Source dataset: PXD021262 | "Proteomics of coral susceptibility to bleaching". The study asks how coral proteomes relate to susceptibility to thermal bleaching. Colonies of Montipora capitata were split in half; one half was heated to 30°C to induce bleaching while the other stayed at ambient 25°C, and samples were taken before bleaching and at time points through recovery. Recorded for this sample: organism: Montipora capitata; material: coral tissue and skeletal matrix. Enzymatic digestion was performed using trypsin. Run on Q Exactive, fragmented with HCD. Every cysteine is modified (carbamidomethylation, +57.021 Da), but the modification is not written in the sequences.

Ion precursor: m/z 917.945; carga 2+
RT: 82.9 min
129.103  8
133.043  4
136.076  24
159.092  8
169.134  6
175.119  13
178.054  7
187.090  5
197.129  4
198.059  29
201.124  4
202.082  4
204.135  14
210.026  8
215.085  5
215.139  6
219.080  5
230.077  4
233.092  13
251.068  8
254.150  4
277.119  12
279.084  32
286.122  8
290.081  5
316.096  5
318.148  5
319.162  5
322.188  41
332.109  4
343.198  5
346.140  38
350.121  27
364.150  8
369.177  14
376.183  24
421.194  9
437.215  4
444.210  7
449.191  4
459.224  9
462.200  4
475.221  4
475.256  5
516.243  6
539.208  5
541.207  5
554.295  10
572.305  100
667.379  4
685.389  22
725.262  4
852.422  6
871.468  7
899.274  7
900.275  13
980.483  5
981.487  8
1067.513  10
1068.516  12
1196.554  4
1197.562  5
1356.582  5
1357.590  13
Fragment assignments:
204.135 y2
319.162 y3
376.183 y4
475.256 y5
572.305 y6
685.389 y7
871.468 y8
852.422 y16 2+
279.084 b2
350.121 b3
449.191 b4
129.103 y1-H2O
554.295 y6-H2O
667.379 y7-H2O
215.085 b2-CH4SO
286.122 b3-CH4SO
332.109 b3-H2O
421.194 a4
230.077 internal-GDG
254.150 internal-PVG
318.148 internal-M[+15.9949]AV
369.177 internal-PVGD
159.092 Imm-W
Best candidate: MM[+15.9949]AVNSSNLWLPVGDGK, likely, 65%; alternatively M[+15.9949]MAVNSSNLWLPVGDGK, unlikely, 30%